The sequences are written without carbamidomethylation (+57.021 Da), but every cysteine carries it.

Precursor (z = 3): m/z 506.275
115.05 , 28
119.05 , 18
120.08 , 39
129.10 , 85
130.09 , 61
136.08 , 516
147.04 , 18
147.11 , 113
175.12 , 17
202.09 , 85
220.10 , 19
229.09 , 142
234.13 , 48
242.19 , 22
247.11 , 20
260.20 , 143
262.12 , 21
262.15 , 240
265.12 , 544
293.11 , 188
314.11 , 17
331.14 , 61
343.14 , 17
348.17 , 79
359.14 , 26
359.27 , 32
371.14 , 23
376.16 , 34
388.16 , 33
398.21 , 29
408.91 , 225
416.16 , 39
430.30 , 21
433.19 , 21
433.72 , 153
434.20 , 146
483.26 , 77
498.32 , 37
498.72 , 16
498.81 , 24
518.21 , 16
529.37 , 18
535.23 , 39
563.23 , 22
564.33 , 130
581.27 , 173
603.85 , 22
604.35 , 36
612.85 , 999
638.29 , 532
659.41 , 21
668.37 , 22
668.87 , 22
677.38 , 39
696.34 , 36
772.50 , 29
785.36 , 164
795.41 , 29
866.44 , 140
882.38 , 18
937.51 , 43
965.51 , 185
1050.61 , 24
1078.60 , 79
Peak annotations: 129.10 is y1-H2O, 130.09 is y1-NH3, 136.08 is imm Y, 147.11 is y1, 242.19 is y2-H2O, 260.20 is y2, 265.12 is a2, 293.11 is b2, 359.27 is y3, 408.91 is y11³⁺, 430.30 is y4, 529.37 is y5, 564.33 is y10²⁺, 603.85 is y11-H2O²⁺, 604.35 is y11-NH3²⁺, 612.85 is y11²⁺, 668.37 is y12-H2O²⁺, 668.87 is y12-H2O²⁺ M+1, 677.38 is y12²⁺, 696.34 is int(PPRSEE)
Peptide: YEPPRSEEVAVLK - 99%
Bonds covered: 8 of 12; Taxon: Homo sapiens; Order not shown by the fragments: P4-E8

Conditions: The sample was obtained from Homo sapiens. Protease for the digest: trypsin. Fragmentation = HCD.